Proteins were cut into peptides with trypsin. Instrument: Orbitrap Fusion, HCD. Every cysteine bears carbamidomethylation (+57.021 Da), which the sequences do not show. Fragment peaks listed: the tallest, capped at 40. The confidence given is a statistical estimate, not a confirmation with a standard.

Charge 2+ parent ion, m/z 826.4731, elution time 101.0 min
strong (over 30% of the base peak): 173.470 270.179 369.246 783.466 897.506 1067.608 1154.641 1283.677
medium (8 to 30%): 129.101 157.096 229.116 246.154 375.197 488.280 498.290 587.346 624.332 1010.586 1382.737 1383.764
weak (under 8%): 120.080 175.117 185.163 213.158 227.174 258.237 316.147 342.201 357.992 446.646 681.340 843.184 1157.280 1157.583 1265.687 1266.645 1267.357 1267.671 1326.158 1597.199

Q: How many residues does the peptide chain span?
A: 15 residues long.

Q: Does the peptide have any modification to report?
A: Yes, record carbamylation on the N-terminus.

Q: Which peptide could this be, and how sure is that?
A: [Carbamyl]-LLVESGLNPVVLEAR
How sure: probable, 90%

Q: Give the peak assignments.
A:
129.101	a1
157.096	b1
175.117	y1
185.163	internal-LV-CO
213.158	internal-LV
229.116	internal-VE
246.154	y2
270.179	b2
316.147	internal-VES
342.201	internal-LVE
369.246	b3
375.197	y3
488.280	y4
498.290	b4
587.346	y5
624.332	b6-H2O
783.466	y7
897.506	y8
1010.586	y9
1067.608	y10
1154.641	y11
1266.645	y12-NH3
1283.677	y12
1382.737	y13

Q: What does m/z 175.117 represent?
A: m/z 175.117 is y1: the last residue (R), charge 1+.

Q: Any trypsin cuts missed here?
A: Count: 0.

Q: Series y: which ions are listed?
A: y1, y2, y3, y4, y5, y7, y8, y9, y10, y11, y12 and y13.

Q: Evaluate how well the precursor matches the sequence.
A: The calculated m/z equals 826.4725; accordingly, the error equals +0.7 ppm.